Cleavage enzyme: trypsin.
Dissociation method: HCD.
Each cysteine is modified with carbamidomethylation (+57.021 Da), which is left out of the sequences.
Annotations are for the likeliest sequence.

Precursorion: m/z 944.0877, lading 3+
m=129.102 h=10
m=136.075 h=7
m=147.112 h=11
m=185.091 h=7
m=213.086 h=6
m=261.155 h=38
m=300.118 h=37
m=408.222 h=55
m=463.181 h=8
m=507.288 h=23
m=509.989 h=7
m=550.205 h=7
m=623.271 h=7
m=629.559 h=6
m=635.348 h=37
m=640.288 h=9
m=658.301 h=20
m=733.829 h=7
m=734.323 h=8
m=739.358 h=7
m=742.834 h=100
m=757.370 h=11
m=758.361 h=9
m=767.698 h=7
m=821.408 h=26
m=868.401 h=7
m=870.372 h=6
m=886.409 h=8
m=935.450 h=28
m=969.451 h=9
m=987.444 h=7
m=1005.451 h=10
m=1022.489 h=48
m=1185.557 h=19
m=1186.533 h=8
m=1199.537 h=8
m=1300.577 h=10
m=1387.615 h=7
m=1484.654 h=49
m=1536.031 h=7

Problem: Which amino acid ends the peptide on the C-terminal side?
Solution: Lysine, symbol K.

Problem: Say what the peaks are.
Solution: 147.112 is y1 +K; 261.155 is y2 +N; 408.222 is y3 +F; 507.288 is y4 +V; 635.348 is y6 +GA; 821.408 is y8 +GE; 935.450 is y9 +N; 1022.489 is y10 +S; 1185.557 is y11 +Y; 1300.577 is y12 +D; 1387.615 is y13 +S; 1484.654 is y14 +P; 742.834 is y14^2; 658.301 is b6; 757.370 is b7 +V; 886.409 is b8 +E; 987.444 is b9 +T; 129.102 is y1-18; 1005.451 is y10-17; 733.829 is y14-18^2; 734.323 is y14-17^2; 640.288 is b6-18; 739.358 is b7-18; 868.401 is b8-18; 969.451 is b9-18; 1199.537 is b11-18; 185.091 is int PS; 300.118 is int PSD; 463.181 is int PSDY; 136.075 is Y immonium

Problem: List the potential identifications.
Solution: VSLDQDVETETEPSDYSNGEGAVFNK (99%)